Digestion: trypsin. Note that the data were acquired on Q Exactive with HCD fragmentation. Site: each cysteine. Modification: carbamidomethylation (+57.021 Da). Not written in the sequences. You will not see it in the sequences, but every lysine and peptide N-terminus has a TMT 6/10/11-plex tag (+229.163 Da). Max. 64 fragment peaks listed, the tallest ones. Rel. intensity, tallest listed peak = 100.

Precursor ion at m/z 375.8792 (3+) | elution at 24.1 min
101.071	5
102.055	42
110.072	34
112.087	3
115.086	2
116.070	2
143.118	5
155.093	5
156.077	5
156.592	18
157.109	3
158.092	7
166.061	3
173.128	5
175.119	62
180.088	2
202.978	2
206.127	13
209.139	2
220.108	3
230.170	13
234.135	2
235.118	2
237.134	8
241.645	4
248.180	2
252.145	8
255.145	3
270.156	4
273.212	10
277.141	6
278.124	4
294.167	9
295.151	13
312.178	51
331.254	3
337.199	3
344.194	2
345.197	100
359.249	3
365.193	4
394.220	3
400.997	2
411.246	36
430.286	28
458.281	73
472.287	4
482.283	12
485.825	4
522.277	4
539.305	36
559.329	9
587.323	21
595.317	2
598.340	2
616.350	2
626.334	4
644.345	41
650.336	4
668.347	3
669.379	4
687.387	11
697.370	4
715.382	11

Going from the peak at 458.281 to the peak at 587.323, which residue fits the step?
Observed 129.042, residue mass 129.043, matched to glutamate (E).

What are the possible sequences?
DLEGAVHR
Match confidence: firm

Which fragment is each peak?
102.055	imm E
110.072	imm H
112.087	imm R-17
156.592	y2^2
157.109	y1-18
158.092	y1-17
175.119	y1
206.127	y3^2
209.139	VH-28 internal
230.170	cleaved tag
237.134	VH internal
241.645	y4^2
270.156	y5^2
294.167	y2-18
295.151	y2-17
312.178	y2
345.197	b1
365.193	GAVH internal
394.220	y3-17
411.246	y3
430.286	a2
458.281	b2
482.283	y4
522.277	y5-17
539.305	y5
559.329	a3
587.323	b3
616.350	a4
626.334	b4-18
644.345	b4
650.336	y6-18
668.347	y6
687.387	a5
697.370	b5-18
715.382	b5

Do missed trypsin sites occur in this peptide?
Missed sites: 0.

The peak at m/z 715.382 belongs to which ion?
You are looking at b5 at m/z 715.382, which corresponds to the first 5 residues (DLEGA), charge 1+.

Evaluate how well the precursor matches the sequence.
The m/z should be 375.8786 in theory, so the error is +1.5 ppm.

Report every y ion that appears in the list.
y1, y2, y3, y4, y5 and y6.